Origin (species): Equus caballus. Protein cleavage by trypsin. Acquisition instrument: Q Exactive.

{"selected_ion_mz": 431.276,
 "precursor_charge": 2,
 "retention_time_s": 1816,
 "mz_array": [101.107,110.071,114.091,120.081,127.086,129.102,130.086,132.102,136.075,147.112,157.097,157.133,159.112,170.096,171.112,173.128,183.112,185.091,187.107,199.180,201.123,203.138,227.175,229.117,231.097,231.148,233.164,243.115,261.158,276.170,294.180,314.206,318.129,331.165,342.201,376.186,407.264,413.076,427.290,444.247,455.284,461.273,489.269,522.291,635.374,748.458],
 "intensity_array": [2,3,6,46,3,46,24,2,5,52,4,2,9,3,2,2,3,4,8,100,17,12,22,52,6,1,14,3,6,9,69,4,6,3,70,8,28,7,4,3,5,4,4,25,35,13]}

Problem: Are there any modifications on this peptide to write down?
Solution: None to report.

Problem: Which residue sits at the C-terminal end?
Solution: K, lysine.

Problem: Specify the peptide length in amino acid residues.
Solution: A total of 7 residues.

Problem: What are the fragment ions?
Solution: 147.112 = y1 +K, 294.180 = y2 +F, 407.264 = y3 +L, 522.291 = y4 +D, 635.374 = y5 +I, 748.458 = y6 +I, 227.175 = b2 +II, 455.284 = b4 +ID, 129.102 = y1-18, 130.086 = y1-17, 276.170 = y2-18, 199.180 = a2, 427.290 = a4, 201.123 = ID-28 internal, 229.117 = ID internal, 233.164 = LF-28 internal, 261.158 = LF internal, 342.201 = IID internal, 376.186 = DLF internal, 489.269 = IDLF internal, 101.107 = K immonium, 120.081 = F immonium

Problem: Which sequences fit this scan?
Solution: IIIDLFK
Estimated confidence: 99%
Other candidates: none in contention

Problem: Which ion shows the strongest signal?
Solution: Assignment for m/z 199.180: a2, i.e. the first 2 residues (II), charge 1+, minus CO.

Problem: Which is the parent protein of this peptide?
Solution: Serpin family D member 1 (SERPIND1, F7BM31), residues 429 to 435; number of other genes with the same peptide: 2.